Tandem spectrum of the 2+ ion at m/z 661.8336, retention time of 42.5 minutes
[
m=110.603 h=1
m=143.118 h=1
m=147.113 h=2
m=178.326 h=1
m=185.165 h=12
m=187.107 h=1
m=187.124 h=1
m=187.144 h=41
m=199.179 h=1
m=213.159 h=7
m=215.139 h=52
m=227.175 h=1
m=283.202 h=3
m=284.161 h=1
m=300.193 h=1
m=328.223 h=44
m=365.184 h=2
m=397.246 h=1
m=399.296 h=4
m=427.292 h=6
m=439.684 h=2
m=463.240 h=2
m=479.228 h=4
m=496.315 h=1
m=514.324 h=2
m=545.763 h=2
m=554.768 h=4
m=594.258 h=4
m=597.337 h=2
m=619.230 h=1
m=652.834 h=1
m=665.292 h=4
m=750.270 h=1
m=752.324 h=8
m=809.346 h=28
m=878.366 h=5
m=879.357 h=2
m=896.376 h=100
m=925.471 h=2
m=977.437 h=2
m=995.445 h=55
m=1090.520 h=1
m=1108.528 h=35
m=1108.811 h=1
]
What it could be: {"TLLVSGSADNSMK": 0.99}
Modifications: none | Formula: C54H95N15O21S | Precursor mass error: -1.6 ppm | Cleavages seen: 10 of 12 | Measured neutral mass: 1321.653 Da
Matched peaks:
[
m=110.603 h=1 <?>
m=143.118 h=1 <?>
m=147.113 h=2 <y1>
m=178.326 h=1 <?>
m=185.165 h=12 <internal LV-CO>
m=187.107 h=1 <internal VS>
m=187.124 h=1 <?>
m=187.144 h=41 <a2>
m=199.179 h=1 <internal LL-CO>
m=213.159 h=7 <internal LV>
m=215.139 h=52 <b2>
m=227.175 h=1 <internal LL>
m=283.202 h=3 <?>
m=284.161 h=1 <?>
m=300.193 h=1 <internal LVS>
m=328.223 h=44 <b3>
m=365.184 h=2 <y3>
m=397.246 h=1 <?>
m=399.296 h=4 <a4>
m=427.292 h=6 <b4>
m=439.684 h=2 <y9-H2O(2+)>
m=463.240 h=2 <?>
m=479.228 h=4 <y4>
m=496.315 h=1 <b5-H2O>
m=514.324 h=2 <b5>
m=545.763 h=2 <y11-H2O(2+)>
m=554.768 h=4 <y11(2+)>
m=594.258 h=4 <y5>
m=597.337 h=2 <?>
m=619.230 h=1 <?>
m=652.834 h=1 <prec-H2O(2+)>
m=665.292 h=4 <y6>
m=750.270 h=1 <?>
m=752.324 h=8 <y7>
m=809.346 h=28 <y8>
m=878.366 h=5 <y9-H2O>
m=879.357 h=2 <y9-NH3>
m=896.376 h=100 <y9>
m=925.471 h=2 <?>
m=977.437 h=2 <y10-H2O>
m=995.445 h=55 <y10>
m=1090.520 h=1 <y11-H2O>
m=1108.528 h=35 <y11>
m=1108.811 h=1 <?>
]

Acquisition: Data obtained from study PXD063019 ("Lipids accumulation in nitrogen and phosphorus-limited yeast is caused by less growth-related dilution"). Species listed for the study: Yarrowia lipolytica and Rhodotorula toruloides. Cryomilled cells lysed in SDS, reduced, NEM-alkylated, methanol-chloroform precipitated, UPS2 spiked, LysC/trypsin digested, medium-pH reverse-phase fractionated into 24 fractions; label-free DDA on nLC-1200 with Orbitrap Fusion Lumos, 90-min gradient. Sample conditions: strain: IFO0880; material: cells; method: label-free data-dependent acquisition, Orbitrap Fusion Lumos. Digested with trypsin. Dissociation method: HCD.